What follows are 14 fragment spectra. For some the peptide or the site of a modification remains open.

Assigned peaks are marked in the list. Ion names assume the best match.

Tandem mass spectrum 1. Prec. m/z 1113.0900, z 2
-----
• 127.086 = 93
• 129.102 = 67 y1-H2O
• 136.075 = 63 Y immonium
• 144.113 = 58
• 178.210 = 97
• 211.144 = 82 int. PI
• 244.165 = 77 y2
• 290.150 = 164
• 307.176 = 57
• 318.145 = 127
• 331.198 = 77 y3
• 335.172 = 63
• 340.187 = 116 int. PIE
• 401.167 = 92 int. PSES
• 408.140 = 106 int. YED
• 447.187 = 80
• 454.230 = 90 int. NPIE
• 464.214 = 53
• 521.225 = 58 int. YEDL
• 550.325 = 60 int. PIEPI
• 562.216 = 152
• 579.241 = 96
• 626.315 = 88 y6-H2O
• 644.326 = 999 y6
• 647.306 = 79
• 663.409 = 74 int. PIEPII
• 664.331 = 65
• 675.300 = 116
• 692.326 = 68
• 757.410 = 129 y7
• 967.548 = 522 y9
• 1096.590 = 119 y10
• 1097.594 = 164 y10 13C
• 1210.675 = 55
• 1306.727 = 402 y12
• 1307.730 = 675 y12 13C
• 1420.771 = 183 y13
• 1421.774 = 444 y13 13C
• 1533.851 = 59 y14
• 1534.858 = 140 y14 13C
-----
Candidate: [+42.0106]-KYEDLINPIEPIIPSESPK at M+1
Assignment confidence: likely, 80%
Other candidates: [+42.0106]-KYEDLIN[+0.9840]PIEPIIPSESPK [long shot, 10%]
A deamidated peptide is hard to tell from a heavier isotope of the unmodified one.
Observed mass: 2224.165 Da (M+1 peak)

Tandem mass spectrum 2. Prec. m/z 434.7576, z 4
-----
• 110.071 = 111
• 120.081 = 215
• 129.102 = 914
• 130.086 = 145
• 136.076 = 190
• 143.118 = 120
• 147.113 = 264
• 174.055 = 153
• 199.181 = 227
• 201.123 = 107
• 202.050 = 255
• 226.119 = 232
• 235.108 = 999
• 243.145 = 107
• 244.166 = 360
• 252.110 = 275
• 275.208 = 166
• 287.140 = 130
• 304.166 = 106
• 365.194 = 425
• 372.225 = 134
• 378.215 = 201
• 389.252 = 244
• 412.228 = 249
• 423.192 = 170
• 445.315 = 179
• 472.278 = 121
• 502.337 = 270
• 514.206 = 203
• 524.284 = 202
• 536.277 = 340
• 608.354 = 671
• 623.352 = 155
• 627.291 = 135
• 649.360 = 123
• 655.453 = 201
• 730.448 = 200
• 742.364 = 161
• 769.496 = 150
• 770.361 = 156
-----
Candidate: no confident match
Observed mass: 1735.001 Da

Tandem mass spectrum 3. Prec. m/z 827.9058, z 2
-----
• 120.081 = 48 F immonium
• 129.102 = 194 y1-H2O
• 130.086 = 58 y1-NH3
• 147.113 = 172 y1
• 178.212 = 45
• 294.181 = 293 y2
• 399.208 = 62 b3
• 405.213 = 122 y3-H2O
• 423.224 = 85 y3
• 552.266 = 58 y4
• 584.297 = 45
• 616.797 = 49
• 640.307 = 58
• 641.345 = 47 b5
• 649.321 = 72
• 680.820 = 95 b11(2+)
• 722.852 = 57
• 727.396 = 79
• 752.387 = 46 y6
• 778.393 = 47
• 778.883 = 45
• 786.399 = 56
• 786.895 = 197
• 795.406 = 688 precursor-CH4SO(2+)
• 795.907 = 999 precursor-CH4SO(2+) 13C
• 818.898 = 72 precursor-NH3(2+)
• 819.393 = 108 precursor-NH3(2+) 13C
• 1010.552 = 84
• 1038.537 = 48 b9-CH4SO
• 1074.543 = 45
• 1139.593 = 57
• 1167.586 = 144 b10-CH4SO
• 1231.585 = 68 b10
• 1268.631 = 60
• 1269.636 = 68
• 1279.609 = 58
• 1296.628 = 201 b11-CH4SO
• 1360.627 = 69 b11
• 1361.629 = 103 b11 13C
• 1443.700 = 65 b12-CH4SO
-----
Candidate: RQNKNNM[+15.9949]SLEEFK at M+1
Assignment confidence: near certain, 99%
Calculated mass: 1652.7941 Da | Observed mass: 1653.797 Da (M+1 peak)

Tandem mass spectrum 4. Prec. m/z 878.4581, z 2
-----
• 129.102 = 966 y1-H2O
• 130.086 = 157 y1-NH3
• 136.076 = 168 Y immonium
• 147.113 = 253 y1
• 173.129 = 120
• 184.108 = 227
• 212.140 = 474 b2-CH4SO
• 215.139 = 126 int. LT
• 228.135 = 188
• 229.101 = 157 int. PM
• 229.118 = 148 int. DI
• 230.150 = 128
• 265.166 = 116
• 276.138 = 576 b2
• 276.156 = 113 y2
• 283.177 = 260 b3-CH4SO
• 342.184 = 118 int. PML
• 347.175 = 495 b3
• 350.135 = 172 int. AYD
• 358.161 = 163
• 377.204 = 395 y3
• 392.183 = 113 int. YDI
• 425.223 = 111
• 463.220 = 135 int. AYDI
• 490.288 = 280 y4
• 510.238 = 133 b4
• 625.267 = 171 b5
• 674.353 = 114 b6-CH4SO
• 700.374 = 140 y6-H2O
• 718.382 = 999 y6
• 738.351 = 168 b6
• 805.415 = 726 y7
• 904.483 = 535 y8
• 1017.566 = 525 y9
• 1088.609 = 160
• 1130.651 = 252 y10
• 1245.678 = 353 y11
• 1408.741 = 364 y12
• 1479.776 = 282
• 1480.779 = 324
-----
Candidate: M[+15.9949]KAYDIIVSPMLTEK at M+1
Assignment confidence: near certain, 99%
Calculated mass: 1753.8994 Da | Observed mass: 1754.902 Da (M+1 peak)

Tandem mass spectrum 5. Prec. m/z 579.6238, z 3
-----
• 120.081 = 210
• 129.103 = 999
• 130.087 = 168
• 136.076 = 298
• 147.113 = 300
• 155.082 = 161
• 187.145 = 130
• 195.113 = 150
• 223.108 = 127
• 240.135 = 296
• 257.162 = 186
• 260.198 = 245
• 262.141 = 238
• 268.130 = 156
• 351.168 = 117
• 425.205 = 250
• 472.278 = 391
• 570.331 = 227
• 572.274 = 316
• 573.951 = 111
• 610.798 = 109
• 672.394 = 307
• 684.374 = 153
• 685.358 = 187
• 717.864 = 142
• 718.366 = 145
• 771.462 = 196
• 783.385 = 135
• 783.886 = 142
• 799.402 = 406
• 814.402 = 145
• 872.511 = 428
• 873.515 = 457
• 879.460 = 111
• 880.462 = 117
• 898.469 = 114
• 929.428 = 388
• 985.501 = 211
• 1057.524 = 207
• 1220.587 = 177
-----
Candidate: unassigned
Observed mass: 1735.850 Da

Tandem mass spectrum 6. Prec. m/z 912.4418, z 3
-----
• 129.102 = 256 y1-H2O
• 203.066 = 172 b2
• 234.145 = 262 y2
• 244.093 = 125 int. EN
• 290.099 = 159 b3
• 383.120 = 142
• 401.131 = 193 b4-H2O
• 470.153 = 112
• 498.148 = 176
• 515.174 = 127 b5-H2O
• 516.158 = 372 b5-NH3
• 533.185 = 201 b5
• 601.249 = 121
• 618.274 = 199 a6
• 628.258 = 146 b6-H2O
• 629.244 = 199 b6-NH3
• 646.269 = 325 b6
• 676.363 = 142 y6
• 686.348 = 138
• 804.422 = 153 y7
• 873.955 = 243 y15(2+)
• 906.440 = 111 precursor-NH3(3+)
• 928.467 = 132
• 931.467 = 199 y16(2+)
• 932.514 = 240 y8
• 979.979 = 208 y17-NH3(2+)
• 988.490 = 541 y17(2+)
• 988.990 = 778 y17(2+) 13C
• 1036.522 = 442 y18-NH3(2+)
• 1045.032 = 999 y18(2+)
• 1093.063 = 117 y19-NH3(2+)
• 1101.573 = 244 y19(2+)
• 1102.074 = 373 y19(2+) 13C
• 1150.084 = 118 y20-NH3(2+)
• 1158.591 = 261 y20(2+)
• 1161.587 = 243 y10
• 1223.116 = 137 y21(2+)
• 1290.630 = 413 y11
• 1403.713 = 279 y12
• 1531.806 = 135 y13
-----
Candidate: SN[+0.9840]SENILNDSQKIENDKQNTNLSK at M+1
Assignment confidence: near certain, 99%
Calculated mass: 2733.3053 Da | Observed mass: 2734.304 Da (M+1 peak)

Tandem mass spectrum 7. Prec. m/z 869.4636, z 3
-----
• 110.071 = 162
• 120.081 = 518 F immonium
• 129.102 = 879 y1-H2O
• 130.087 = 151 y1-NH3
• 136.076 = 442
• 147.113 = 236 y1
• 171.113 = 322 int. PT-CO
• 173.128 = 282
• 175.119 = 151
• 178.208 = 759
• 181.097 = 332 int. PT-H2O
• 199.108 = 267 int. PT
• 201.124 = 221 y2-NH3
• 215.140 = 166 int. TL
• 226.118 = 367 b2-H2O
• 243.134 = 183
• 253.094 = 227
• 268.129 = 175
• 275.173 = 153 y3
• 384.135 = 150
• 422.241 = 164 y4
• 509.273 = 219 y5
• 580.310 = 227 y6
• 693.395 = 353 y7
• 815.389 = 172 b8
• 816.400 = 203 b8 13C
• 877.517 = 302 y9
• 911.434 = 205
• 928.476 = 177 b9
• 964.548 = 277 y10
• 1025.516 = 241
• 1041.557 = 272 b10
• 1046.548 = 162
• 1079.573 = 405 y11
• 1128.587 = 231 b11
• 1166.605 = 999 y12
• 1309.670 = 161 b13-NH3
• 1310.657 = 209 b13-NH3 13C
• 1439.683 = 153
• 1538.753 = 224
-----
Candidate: DKSVVGNDLLSPTLSN[+0.9840]SAILASFGAK at M+1
Assignment confidence: near certain, 99%
Calculated mass: 2604.3647 Da | Observed mass: 2605.369 Da (M+1 peak)

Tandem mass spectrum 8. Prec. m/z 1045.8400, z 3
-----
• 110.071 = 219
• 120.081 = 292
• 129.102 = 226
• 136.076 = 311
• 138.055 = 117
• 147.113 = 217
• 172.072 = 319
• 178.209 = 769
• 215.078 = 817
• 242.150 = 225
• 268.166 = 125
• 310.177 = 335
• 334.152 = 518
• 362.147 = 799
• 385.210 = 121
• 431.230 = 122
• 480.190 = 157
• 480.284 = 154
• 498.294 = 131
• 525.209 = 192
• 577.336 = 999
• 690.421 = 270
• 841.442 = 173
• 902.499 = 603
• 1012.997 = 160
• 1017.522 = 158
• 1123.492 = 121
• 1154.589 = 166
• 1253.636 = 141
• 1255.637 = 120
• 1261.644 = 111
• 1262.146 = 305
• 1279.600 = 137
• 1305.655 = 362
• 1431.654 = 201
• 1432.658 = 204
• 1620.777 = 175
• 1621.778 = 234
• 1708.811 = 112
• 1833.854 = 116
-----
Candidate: unknown
Observed mass: 3134.498 Da

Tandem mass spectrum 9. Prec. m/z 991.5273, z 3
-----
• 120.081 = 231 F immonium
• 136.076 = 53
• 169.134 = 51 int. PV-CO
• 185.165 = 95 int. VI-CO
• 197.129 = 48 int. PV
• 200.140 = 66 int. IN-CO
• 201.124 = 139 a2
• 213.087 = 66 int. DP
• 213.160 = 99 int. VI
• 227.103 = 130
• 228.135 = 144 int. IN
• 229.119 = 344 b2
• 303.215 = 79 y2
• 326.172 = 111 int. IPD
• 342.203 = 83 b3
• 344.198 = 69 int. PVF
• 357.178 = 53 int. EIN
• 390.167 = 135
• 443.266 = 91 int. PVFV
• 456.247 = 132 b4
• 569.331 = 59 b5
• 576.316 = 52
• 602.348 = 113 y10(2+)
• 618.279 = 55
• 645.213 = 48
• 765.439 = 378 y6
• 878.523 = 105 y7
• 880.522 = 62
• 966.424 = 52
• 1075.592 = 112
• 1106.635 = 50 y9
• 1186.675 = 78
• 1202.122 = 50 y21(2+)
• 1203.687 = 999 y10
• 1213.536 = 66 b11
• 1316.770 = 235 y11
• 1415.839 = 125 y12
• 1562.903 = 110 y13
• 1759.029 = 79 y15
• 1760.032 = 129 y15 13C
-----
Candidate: VEINIGDNENDPVFVIPDILPHLDRK at M+1
Assignment confidence: very likely, 90%
Calculated mass: 2970.5451 Da | Observed mass: 2971.560 Da (M+1 peak)

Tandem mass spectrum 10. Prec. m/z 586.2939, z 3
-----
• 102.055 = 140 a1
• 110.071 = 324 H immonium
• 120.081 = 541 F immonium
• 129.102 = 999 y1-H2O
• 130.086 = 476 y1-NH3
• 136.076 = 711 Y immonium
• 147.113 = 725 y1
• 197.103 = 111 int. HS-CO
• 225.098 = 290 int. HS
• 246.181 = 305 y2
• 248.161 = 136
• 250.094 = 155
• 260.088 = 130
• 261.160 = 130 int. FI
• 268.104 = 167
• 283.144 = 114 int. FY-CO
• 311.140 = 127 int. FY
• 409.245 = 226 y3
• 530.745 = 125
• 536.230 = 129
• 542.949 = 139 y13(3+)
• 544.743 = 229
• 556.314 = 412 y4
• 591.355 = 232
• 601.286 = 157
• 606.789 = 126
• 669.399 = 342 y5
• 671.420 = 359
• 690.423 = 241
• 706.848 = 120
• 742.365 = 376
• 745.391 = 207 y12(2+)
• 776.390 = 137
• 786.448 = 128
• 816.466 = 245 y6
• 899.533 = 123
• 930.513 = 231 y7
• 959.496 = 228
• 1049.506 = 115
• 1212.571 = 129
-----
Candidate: [+42.0106]-SHSSKEQNFIFYVK at M+1
Assignment confidence: very likely, 95%
Calculated mass: 1754.8628 Da | Observed mass: 1755.860 Da (M+1 peak)

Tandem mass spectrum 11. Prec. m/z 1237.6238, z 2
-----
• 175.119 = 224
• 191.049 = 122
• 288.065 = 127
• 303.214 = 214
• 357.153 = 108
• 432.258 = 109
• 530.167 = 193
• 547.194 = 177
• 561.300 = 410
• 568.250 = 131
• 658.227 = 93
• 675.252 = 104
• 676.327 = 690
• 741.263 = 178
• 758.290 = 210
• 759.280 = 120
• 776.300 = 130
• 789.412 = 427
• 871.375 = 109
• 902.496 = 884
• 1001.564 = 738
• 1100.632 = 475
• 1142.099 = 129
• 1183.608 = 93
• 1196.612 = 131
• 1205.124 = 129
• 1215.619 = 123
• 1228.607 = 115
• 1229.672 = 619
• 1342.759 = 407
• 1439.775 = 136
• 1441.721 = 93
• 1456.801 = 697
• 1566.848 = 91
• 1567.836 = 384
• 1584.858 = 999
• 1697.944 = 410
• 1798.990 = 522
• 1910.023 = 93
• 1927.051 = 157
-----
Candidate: unassigned
Observed mass: 2473.233 Da

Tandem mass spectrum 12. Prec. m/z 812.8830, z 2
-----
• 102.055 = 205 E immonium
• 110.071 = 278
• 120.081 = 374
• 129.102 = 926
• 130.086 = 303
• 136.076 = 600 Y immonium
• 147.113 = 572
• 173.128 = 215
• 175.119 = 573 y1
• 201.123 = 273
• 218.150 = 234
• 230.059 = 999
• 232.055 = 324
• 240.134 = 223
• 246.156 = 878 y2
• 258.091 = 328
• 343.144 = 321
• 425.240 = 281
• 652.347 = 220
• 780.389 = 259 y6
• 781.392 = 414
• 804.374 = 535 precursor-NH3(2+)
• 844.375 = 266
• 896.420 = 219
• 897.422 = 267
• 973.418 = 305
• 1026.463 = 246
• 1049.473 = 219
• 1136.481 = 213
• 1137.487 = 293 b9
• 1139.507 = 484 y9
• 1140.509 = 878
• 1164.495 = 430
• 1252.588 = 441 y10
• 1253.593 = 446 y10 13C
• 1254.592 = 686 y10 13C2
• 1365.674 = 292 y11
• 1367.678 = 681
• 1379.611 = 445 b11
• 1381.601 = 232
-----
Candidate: MQLLN[+0.9840]EDEYIEAR
Assignment confidence: near certain, 99%
Calculated mass: 1623.7450 Da | Mass error: +3.9 ppm | Observed mass: 1623.751 Da

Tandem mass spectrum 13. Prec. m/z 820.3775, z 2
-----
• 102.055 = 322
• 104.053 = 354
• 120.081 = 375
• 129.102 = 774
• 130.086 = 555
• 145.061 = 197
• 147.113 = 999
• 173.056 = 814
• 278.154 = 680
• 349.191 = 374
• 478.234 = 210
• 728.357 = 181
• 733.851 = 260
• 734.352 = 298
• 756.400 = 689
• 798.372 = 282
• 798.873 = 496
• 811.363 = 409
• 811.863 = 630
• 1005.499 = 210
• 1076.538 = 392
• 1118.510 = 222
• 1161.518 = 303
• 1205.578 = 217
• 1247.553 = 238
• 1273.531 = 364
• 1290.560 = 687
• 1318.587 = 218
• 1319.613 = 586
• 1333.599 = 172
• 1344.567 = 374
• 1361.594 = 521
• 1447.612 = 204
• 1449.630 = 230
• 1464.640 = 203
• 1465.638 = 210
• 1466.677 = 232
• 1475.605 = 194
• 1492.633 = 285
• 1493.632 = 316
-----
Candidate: unidentified
Observed mass: 1638.740 Da

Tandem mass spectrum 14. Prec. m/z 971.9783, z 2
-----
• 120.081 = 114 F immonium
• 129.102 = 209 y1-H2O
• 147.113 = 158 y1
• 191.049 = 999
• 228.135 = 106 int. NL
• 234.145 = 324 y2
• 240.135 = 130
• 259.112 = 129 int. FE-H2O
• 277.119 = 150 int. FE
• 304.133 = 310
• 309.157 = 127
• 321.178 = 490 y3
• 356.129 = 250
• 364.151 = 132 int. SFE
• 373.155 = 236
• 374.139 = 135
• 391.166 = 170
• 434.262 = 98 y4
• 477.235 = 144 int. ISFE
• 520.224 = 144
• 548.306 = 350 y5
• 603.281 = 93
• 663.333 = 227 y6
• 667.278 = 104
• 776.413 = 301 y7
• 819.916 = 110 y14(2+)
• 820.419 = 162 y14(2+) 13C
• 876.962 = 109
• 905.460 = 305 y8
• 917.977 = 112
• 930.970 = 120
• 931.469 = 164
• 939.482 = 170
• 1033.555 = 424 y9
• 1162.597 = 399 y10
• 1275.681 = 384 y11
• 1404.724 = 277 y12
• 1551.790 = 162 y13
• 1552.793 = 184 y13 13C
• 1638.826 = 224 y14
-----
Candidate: [+42.0106]-M[+15.9949]ISFELEKEIDNLSSK at M+2
Assignment confidence: very likely, 90%
Calculated mass: 1939.9449 Da | Observed mass: 1941.942 Da (M+2 peak)

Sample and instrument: Sampled organism(s): Borreliella burgdorferi.